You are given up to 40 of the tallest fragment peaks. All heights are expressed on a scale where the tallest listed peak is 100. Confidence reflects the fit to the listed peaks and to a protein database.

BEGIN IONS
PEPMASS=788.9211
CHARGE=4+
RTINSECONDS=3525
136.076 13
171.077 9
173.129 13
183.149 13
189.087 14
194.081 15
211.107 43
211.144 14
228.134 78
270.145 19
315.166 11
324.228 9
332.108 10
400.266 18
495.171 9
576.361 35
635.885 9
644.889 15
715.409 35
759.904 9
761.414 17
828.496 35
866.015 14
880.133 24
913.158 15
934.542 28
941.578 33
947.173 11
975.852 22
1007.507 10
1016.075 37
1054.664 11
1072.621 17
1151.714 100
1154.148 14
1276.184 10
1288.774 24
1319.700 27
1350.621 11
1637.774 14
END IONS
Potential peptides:
1. VQSTVSDEYIYHETLVHPLLLSLDK[+27.9949]PK | 65%
2. VQSTVSDEYIYHETLVHPLLLSLDKPK[+27.9949] | 15%
3. VQSTVSDEYIYHETLVHPLLLS[+27.9949]LDKPK | 10%
The peaks do not settle the modification site.
Observed mass: 3151.655 Da
Marked peaks for the first candidate: y10 at 1151.714, b2 at 228.134, b2-NH3 at 211.107, y17^2 at 1016.075, y6 at 715.409, y7 at 828.496, y10^2 at 576.361, y8 at 941.578, y16^2 at 934.542, b23^2 at 1319.700, b23^3 at 880.133, y11 at 1288.774, y25^3 at 975.852, y18^2 at 1072.621, y11^2 at 644.889, y23^3 at 913.158, ST internal at 189.087, y15^2 at 866.015, y19^2 at 1154.148, PL internal at 211.144, immonium Y at 136.076, PL-CO internal at 183.149, y9 at 1054.664, b3 at 315.166, y21^2 at 1276.184, y11-H2O^2 at 635.885, PLL internal at 324.228, ST-H2O internal at 171.077

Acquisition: Recorded for this sample: organism: Metallosphaera javensis; material: whole cells; treatment: none (host monoculture). The peptides come from proteins digested with trypsin. Tandem mass spectra were obtained on Orbitrap Exploris 480 by means of HCD fragmentation.